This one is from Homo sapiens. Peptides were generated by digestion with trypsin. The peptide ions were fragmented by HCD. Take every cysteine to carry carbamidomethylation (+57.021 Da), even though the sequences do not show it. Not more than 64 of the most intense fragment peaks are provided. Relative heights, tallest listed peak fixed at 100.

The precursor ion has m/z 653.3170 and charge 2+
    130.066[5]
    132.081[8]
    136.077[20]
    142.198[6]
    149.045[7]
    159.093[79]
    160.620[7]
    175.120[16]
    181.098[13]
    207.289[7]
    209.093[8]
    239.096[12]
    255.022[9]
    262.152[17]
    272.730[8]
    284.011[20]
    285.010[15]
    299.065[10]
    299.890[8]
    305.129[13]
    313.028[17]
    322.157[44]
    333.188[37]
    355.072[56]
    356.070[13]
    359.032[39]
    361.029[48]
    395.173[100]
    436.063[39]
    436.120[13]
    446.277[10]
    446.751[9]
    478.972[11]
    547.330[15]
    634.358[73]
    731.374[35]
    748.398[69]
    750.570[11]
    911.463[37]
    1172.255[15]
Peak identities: {"175.12": "y1", "262.15": "y2", "333.19": "y3", "446.28": "y4", "547.33": "y5", "634.36": "y6", "748.40": "y7", "911.46": "y8", "209.09": "b2", "395.17": "b3", "731.37": "y7-NH3", "181.10": "a2", "136.08": "imm. Y", "159.09": "imm. W"}
Best hit: (-17.03)-QPWYNSTLASR
Match probability: 99%
Chemical formula: C59H84N16O18
Calculated mass: 1304.6150 Da
From protein: E3 ubiquitin-protein ligase COP1 (COP1, Q8NHY2)
Protein's organism: Homo sapiens